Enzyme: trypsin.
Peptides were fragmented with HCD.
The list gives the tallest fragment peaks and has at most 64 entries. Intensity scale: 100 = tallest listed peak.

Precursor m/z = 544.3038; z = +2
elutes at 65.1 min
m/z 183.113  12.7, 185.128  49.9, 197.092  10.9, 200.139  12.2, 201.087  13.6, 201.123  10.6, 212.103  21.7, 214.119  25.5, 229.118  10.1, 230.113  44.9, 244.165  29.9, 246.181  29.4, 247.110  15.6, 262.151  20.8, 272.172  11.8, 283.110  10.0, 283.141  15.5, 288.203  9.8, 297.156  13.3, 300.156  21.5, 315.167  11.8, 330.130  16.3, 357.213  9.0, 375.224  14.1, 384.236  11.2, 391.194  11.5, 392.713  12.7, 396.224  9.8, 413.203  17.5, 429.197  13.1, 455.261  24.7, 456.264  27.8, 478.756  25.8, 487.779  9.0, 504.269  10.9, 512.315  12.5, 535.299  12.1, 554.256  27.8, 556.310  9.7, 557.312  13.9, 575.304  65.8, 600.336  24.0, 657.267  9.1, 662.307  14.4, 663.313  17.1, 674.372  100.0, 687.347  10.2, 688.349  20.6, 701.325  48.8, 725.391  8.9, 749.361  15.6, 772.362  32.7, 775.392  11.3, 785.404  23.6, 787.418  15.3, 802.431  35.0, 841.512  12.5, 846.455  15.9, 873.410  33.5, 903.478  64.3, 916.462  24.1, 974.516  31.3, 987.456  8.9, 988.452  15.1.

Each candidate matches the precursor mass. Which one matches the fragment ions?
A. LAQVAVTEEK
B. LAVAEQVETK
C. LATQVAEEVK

Answer: C (LATQVAEEVK).

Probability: 99%
Peak labels: 246.181 y2, 375.224 y3, 504.269 y4, 575.304 y5, 674.372 y6, 802.431 y7, 903.478 y8, 974.516 y9, 185.128 b2, 357.213 y3-H2O, 785.404 y7-NH3, 392.713 y7-H2O++, 478.756 y9-H2O++, 396.224 b4-H2O, 535.299 parent-H2O++, 300.156 internal VAE, 330.130 internal AEE, 429.197 internal VAEE
Probable second peptide in the scan: VNTAFYESR/2 at m/z 543.76, with 214.119 b2, 262.151 y2, 315.167 b3, 391.194 y3, 554.256 y4, 701.325 y5, 772.362 y6, 873.410 y7, 987.456 y8